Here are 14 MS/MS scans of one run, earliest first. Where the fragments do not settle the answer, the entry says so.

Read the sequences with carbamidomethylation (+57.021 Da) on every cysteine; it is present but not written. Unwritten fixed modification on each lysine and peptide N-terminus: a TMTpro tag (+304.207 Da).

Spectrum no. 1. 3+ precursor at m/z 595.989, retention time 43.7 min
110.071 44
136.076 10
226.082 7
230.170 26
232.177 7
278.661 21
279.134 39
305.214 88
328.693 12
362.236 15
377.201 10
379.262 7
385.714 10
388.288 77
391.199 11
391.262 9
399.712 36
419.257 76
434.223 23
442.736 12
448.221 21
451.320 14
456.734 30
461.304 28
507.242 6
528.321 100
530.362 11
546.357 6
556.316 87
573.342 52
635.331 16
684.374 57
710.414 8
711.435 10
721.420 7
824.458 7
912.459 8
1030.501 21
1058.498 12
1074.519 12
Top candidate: GGHQNNYKPY [99%]
Calculated mass: 1784.9455 Da
Explained intensity: 67%
Backbone bonds with an ion: 8 of 9
Matched peaks:
| m/z | ion |
|---|---|
| 110.071 | imm H |
| 136.076 | imm Y |
| 278.661 | b3²⁺ |
| 279.134 | y2 |
| 305.214 | intact tag |
| 362.236 | b1 |
| 391.199 | b5-NH3²⁺ |
| 391.262 | a2 |
| 399.712 | b5²⁺ |
| 419.257 | b2 |
| 448.221 | b6-NH3²⁺ |
| 456.734 | b6²⁺ |
| 528.321 | a3 |
| 530.362 | internal-KP |
| 556.316 | b3 |
| 684.374 | b4 |
| 710.414 | internal-NYK |
| 711.435 | y3 |
| 824.458 | internal-NNYK |
| 912.459 | b6 |
| 1058.498 | b7-NH3 |

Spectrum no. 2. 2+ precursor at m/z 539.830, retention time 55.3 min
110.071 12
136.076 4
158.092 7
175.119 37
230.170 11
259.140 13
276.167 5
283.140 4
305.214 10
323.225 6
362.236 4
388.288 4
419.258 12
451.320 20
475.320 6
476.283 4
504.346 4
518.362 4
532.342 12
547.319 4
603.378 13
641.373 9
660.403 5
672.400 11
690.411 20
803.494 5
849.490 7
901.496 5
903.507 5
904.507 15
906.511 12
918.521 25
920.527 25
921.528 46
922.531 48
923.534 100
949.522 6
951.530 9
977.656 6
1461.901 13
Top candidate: NLASITR [99%]
Calculated mass: 1077.6467 Da
Explained intensity: 29%
Backbone bonds with an ion: 6 of 6
Matched peaks:
| m/z | ion |
|---|---|
| 158.092 | y1-NH3 |
| 175.119 | y1 |
| 259.140 | y2-NH3 |
| 276.167 | y2 |
| 305.214 | intact tag |
| 419.258 | b1 |
| 476.283 | y4 |
| 504.346 | a2 |
| 532.342 | b2 |
| 547.319 | y5 |
| 603.378 | b3 |
| 660.403 | y6 |
| 672.400 | b4-H2O |
| 690.411 | b4 |
| 803.494 | b5 |

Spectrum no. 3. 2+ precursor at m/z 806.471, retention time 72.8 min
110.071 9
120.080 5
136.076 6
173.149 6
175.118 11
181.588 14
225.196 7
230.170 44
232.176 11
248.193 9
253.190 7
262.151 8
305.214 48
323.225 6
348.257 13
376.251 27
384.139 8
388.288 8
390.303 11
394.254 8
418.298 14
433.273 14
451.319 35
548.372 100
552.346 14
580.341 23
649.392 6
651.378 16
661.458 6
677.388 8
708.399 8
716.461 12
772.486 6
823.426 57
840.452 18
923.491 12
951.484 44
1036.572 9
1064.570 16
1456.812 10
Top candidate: AGFAGDQIPK [99%]
Calculated mass: 1610.9277 Da
Explained intensity: 65%
Backbone bonds with an ion: 9 of 9
Matched peaks:
| m/z | ion |
|---|---|
| 120.080 | imm F |
| 305.214 | intact tag |
| 348.257 | a1 |
| 376.251 | b1 |
| 433.273 | b2 |
| 451.319 | y1 |
| 548.372 | y2 |
| 552.346 | a3 |
| 580.341 | b3 |
| 651.378 | b4 |
| 661.458 | y3 |
| 708.399 | b5 |
| 772.486 | y4-NH3 |
| 823.426 | b6 |
| 923.491 | a7 |
| 951.484 | b7 |
| 1036.572 | a8 |
| 1064.570 | b8 |

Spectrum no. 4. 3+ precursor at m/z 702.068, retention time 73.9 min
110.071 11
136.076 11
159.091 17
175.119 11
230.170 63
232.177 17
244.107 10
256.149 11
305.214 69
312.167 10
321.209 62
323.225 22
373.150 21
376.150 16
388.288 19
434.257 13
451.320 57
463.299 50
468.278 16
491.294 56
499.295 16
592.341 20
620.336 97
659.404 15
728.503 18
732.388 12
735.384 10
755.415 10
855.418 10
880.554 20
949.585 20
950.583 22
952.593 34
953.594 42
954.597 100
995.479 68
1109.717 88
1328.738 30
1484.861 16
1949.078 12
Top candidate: WEPYDPEKK [99%]
Calculated mass: 2103.1822 Da
Explained intensity: 47%
Backbone bonds with an ion: 4 of 8
Matched peaks:
| m/z | ion |
|---|---|
| 136.076 | imm Y |
| 159.091 | imm W |
| 305.214 | intact tag |
| 376.150 | internal-PYD |
| 451.320 | y1 |
| 463.299 | a1 |
| 491.294 | b1 |
| 592.341 | a2 |
| 620.336 | b2 |
| 659.404 | internal-PEK |
| 995.479 | b5 |
| 1109.717 | y4 |
| 1484.861 | y7 |

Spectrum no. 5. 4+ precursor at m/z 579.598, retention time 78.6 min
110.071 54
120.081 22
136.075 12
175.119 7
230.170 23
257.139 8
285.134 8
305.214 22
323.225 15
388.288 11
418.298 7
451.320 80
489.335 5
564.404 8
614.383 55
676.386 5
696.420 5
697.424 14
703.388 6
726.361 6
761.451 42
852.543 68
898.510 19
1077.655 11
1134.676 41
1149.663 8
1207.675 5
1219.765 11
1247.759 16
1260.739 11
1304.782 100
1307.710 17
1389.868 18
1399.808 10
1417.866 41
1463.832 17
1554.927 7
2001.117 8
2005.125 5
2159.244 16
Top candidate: KDPQGLGLHFYK [99%]
Calculated mass: 2314.3619 Da
Explained intensity: 78%
Backbone bonds with an ion: 9 of 11
Matched peaks:
| m/z | ion |
|---|---|
| 110.071 | imm H |
| 120.081 | imm F |
| 136.075 | imm Y |
| 257.139 | internal-HF-CO |
| 285.134 | internal-HF |
| 305.214 | intact tag |
| 451.320 | y1 |
| 614.383 | y2 |
| 761.451 | y3 |
| 852.543 | b2 |
| 898.510 | y4 |
| 1077.655 | b4 |
| 1134.676 | b5 |
| 1219.765 | a6 |
| 1247.759 | b6 |
| 1304.782 | b7 |
| 1389.868 | a8 |
| 1417.866 | b8 |
| 1463.832 | y10 |
| 1554.927 | b9 |

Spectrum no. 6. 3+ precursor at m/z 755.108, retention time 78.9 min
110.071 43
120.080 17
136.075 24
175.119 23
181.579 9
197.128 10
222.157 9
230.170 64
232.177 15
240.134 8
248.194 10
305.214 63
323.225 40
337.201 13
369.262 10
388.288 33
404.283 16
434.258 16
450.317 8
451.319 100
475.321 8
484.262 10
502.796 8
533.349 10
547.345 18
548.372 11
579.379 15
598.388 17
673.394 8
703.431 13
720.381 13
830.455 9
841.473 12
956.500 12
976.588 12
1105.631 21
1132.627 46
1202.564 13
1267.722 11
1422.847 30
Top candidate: KLNETLDENFK [99%]
Calculated mass: 2262.3041 Da
Explained intensity: 34%
Backbone bonds with an ion: 6 of 10
Matched peaks:
| m/z | ion |
|---|---|
| 120.080 | imm F |
| 305.214 | intact tag |
| 369.262 | b1²⁺ |
| 451.319 | y1 |
| 547.345 | b4²⁺ |
| 598.388 | y2 |
| 841.473 | y4 |
| 956.500 | y5 |
| 1422.847 | b7 |

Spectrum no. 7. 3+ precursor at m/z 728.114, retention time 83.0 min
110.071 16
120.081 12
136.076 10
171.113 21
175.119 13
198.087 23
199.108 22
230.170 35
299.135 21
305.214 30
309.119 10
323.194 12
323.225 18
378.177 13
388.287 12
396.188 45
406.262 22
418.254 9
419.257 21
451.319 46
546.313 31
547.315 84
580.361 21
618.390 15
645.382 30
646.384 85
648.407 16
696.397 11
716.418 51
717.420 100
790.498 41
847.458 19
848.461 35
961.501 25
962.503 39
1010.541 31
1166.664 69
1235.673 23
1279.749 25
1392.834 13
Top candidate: AKENDLLPLEK [99%]
Calculated mass: 2181.3191 Da
Explained intensity: 21%
Backbone bonds with an ion: 5 of 10
Matched peaks:
| m/z | ion |
|---|---|
| 305.214 | intact tag |
| 451.319 | y1 |
| 580.361 | y2 |
| 790.498 | y4 |
| 1166.664 | b5 |
| 1279.749 | b6 |
| 1392.834 | b7 |

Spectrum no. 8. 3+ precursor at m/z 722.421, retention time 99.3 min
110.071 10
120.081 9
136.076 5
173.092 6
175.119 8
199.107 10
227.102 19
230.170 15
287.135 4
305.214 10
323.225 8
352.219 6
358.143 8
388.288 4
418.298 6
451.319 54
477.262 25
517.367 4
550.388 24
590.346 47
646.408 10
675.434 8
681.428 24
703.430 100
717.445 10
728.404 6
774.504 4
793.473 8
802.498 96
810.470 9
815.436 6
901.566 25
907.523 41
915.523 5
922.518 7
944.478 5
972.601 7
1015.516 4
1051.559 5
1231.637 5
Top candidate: GDILVVATGQPEMVK [99%]
Calculated mass: 2164.2423 Da
Explained intensity: 78%
Backbone bonds with an ion: 11 of 14
Matched peaks:
| m/z | ion |
|---|---|
| 173.092 | internal-AT |
| 199.107 | internal-PE-CO |
| 227.102 | internal-PE |
| 287.135 | internal-TGQ |
| 305.214 | intact tag |
| 358.143 | internal-PEM |
| 451.319 | y1 |
| 477.262 | b2 |
| 550.388 | y2 |
| 590.346 | b3 |
| 675.434 | a4 |
| 681.428 | y3 |
| 703.430 | b4 |
| 774.504 | a5 |
| 802.498 | b5 |
| 810.470 | y4 |
| 901.566 | b6 |
| 907.523 | y5 |
| 972.601 | b7 |

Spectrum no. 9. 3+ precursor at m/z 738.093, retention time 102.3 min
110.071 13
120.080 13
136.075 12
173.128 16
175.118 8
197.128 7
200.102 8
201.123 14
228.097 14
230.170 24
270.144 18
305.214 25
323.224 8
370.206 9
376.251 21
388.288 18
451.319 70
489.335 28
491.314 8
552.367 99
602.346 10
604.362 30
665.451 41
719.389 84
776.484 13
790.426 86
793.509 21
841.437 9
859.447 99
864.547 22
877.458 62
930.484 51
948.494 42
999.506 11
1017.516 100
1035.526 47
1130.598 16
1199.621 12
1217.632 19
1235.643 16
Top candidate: AIDDASASISLAQLTK [99%]
Calculated mass: 2211.2608 Da
Explained intensity: 84%
Backbone bonds with an ion: 14 of 15
Matched peaks:
| m/z | ion |
|---|---|
| 173.128 | internal-SI-CO |
| 200.102 | internal-AQ |
| 201.123 | internal-SI |
| 305.214 | intact tag |
| 376.251 | b1 |
| 451.319 | y1 |
| 489.335 | b2 |
| 552.367 | y2 |
| 604.362 | b3 |
| 665.451 | y3 |
| 719.389 | b4 |
| 776.484 | y4-NH3 |
| 790.426 | b5 |
| 793.509 | y4 |
| 859.447 | b6-H2O |
| 864.547 | y5 |
| 877.458 | b6 |
| 930.484 | b7-H2O |
| 948.494 | b7 |
| 1017.516 | b8-H2O |
| 1035.526 | b8 |
| 1130.598 | b9-H2O |
| 1217.632 | b10-H2O |
| 1235.643 | b10 |

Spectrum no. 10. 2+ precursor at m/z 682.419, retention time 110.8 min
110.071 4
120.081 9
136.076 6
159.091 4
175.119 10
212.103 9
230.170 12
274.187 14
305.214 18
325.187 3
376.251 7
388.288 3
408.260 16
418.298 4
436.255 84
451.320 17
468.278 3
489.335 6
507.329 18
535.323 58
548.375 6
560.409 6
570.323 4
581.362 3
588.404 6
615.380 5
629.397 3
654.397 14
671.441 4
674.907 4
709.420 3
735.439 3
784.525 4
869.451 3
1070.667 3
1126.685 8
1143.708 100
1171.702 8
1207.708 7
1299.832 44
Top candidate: ALVM(ox)LLEVR [90%]
Calculated mass: 1362.8229 Da
Explained intensity: 16%
Backbone bonds with an ion: 6 of 8
Matched peaks:
| m/z | ion |
|---|---|
| 175.119 | y1 |
| 274.187 | y2 |
| 305.214 | intact tag |
| 376.251 | b1 |
| 489.335 | b2 |
| 560.409 | a3 |
| 588.404 | b3 |
| 629.397 | y5 |
| 671.441 | b4-CH4SO |
| 735.439 | b4 |
| 784.525 | b5-CH4SO |
| 1171.702 | b8-H2O |

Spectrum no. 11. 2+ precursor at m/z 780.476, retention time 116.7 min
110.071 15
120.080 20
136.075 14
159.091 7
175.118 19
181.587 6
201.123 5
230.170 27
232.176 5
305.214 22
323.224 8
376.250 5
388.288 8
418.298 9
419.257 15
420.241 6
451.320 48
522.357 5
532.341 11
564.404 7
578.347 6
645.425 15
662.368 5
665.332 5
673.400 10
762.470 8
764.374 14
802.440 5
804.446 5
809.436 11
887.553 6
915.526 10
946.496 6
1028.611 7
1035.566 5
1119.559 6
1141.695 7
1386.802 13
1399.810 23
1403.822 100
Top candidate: NLIIEAVTNLR [99%]
Calculated mass: 1558.9367 Da
Explained intensity: 24%
Backbone bonds with an ion: 6 of 10
Matched peaks:
| m/z | ion |
|---|---|
| 175.118 | y1 |
| 305.214 | intact tag |
| 419.257 | b1 |
| 532.341 | b2 |
| 645.425 | b3 |
| 673.400 | y6 |
| 802.440 | y7 |
| 887.553 | b5 |
| 915.526 | y8 |
| 1028.611 | y9 |
| 1141.695 | y10 |

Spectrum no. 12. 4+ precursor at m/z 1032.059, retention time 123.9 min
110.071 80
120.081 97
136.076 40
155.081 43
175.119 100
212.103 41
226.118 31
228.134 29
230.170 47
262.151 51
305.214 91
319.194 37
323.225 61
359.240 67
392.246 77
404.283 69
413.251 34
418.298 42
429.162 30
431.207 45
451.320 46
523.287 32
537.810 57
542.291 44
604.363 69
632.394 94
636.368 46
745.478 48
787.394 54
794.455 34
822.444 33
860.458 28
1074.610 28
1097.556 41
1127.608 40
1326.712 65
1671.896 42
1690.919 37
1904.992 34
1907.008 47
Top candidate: VLDLSGNALETLPPGEGLGPAEPPGLPQLQSLNLSGNR [60%]; something else [40%]
Matched peaks:
| m/z | ion |
|---|---|
| 175.119 | y1 |
| 226.118 | internal-GPA |
| 228.134 | internal-GLG |
| 305.214 | intact tag |
| 404.283 | b1 |
| 632.394 | b3 |
| 745.478 | b4 |
| 860.458 | y8 |
| 1074.610 | b8 |
| 1326.712 | y12 |
| 1690.919 | y16 |

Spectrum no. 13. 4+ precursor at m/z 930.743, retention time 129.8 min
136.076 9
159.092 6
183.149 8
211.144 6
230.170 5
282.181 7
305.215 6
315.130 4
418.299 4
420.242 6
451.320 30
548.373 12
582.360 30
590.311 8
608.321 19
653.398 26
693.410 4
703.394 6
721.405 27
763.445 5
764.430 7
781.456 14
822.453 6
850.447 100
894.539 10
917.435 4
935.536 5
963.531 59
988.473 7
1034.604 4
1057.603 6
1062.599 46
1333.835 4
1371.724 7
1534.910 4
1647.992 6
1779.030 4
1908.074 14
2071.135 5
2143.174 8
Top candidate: DSTLELVPIATQNYEAWLGQEYLQAMK [99%]
Calculated mass: 3718.9413 Da
Explained intensity: 86%
Backbone bonds with an ion: 13 of 26
Matched peaks:
| m/z | ion |
|---|---|
| 136.076 | imm Y |
| 159.092 | imm W |
| 183.149 | internal-PI-CO |
| 211.144 | internal-PI |
| 282.181 | internal-PIA |
| 305.215 | intact tag |
| 315.130 | internal-GQE |
| 420.242 | b1 |
| 451.320 | y1 |
| 582.360 | y2 |
| 590.311 | b3-H2O |
| 608.321 | b3 |
| 653.398 | y3 |
| 693.410 | a4 |
| 703.394 | b4-H2O |
| 721.405 | b4 |
| 763.445 | y4-H2O |
| 764.430 | y4-NH3 |
| 781.456 | y4 |
| 822.453 | a5 |
| 850.447 | b5 |
| 894.539 | y5 |
| 935.536 | a6 |
| 963.531 | b6 |
| 1034.604 | a7 |
| 1057.603 | y6 |
| 1062.599 | b7 |
| 1371.724 | y9 |
Likely also present: SGEKPLLGGSLMEYAILSAIAAM(ox)NEPK (4+), giving y2 548.373, b7 1333.835, b10 1534.910, b11 1647.992, b12 1779.030, b13 1908.074, b14 2071.135

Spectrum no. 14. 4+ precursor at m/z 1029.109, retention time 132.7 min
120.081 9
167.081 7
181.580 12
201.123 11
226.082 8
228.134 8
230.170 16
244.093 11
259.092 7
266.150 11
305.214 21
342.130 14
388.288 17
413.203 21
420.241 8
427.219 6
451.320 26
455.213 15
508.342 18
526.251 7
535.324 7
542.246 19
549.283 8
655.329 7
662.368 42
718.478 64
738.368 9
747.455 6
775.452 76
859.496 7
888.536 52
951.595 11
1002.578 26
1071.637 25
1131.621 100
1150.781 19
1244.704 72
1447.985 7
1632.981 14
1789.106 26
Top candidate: DELLLNELPSVEELTVILPEDIALKPLGK [99%]
Calculated mass: 4112.4058 Da
Explained intensity: 84%
Backbone bonds with an ion: 15 of 28
Matched peaks:
| m/z | ion |
|---|---|
| 201.123 | internal-TV |
| 226.082 | internal-NE-H2O |
| 228.134 | internal-LN |
| 244.093 | internal-NE |
| 259.092 | internal-EE |
| 305.214 | intact tag |
| 342.130 | internal-PED |
| 413.203 | internal-PSVE |
| 420.241 | b1 |
| 427.219 | internal-ELPS |
| 451.320 | y1 |
| 455.213 | internal-LPED |
| 508.342 | y2 |
| 526.251 | internal-PEDIA |
| 542.246 | internal-PSVEE |
| 549.283 | b2 |
| 655.329 | internal-PSVEEL |
| 662.368 | b3 |
| 718.478 | y4 |
| 747.455 | a4 |
| 775.452 | b4 |
| 888.536 | b5 |
| 951.595 | y12²⁺ |
| 1002.578 | b6 |
| 1131.621 | b7 |
| 1150.781 | y5 |
| 1244.704 | b8 |
| 1447.985 | y8 |
| 1789.106 | y11 |

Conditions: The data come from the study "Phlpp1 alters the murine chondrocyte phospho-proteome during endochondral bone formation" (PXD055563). The sample was taken from Mus musculus. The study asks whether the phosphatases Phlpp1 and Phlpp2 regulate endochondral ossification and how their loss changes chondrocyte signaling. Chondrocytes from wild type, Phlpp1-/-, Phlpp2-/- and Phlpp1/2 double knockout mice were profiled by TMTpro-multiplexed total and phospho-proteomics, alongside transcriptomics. Recorded for this sample: material: chondrocytes; extract: total protein (unenriched); fraction: 07. Peptides were produced with trypsin as the protease. The instrument in this experiment was Orbitrap Fusion Lumos.